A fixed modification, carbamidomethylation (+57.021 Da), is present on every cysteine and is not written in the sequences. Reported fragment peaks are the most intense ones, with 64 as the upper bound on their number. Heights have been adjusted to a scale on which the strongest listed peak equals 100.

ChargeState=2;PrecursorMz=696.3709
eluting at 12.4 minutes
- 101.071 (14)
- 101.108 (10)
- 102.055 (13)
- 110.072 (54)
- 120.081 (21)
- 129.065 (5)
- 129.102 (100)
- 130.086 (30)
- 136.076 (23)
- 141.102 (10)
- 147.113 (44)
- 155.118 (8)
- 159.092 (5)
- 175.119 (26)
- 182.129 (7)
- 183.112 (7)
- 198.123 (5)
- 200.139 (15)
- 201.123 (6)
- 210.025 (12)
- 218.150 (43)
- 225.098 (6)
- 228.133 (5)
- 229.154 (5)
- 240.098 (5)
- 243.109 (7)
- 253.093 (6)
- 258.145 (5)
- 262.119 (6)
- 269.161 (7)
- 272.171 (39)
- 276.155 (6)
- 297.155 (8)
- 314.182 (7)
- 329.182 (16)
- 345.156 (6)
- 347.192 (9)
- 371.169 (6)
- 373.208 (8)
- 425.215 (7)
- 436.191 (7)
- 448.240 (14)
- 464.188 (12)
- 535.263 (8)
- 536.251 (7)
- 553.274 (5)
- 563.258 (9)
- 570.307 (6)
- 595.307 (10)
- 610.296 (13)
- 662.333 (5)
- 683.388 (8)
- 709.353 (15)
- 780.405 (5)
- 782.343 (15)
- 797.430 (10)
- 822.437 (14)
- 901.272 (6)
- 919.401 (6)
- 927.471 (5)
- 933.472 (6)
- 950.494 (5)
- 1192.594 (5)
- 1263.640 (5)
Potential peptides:
1. KANQQLNFTEAK	0.99
PTMs: none | Molecular formula: C60H98N18O20 | Monoisotopic mass: 1390.7205 Da | Explained intensity: 60% | Protein: Lymphatic vessel endothelial hyaluronic acid receptor 1 (LYVE1, Q9Y5Y7) | Observed mass: 1390.727 Da | Order not shown by the fragments: none
Interpreted peaks: Imm-Q 101.071; a1 101.108; Imm-E 102.055; Imm-F 120.081; y1-18 129.102; y1-17 130.086; y1 147.113; b2-18 182.129; b2-17 183.112; b2 200.139; y2-17 201.123; y2 218.150; internal-LN 228.133; internal-NQ 243.109; internal-NF 262.119; b3-17 297.155; b3 314.182; y3-18 329.182; y3 347.192; internal-NQQ 371.169; b4-17 425.215; y4 448.240; b5-17 553.274; b5 570.307; y5 595.307; b6 683.388; y6 709.353; b7-17 780.405; b7 797.430; y7 822.437; b8-17 927.471; y8-17 933.472; y8 950.494; y10 1192.594; y11 1263.640

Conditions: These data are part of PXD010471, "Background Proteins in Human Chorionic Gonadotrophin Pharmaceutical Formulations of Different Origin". The sample comes from Homo sapiens. Digest: trypsin. Setup: Q Exactive, HCD.